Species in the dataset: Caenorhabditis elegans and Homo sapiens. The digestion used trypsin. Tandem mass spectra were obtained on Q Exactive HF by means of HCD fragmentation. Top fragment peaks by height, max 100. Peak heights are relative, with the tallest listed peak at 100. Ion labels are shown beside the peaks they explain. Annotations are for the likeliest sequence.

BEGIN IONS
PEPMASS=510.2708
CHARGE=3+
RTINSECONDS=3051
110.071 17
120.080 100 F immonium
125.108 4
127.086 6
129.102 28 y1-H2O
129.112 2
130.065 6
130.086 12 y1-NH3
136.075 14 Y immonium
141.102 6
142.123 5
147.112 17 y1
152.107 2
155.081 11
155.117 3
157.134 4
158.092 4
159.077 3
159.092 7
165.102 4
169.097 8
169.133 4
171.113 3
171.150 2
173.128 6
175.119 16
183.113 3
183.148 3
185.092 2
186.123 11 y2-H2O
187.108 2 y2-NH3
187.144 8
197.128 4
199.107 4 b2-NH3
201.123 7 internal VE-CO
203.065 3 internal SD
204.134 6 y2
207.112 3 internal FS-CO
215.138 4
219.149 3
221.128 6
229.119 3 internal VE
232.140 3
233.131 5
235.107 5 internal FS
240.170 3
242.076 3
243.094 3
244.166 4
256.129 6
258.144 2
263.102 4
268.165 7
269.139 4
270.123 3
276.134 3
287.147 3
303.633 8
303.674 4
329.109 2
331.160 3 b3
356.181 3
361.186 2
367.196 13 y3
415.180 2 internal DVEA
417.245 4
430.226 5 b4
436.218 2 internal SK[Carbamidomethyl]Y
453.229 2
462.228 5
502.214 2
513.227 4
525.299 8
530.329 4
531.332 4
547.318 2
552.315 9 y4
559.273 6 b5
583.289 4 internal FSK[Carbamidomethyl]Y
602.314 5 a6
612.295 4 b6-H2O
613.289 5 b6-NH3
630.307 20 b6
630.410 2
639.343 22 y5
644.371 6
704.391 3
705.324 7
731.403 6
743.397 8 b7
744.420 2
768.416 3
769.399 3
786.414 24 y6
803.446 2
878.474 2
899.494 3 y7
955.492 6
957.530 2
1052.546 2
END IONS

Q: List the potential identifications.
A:
1. KSDVEAIFSK[Carbamidomethyl]YGK (90%)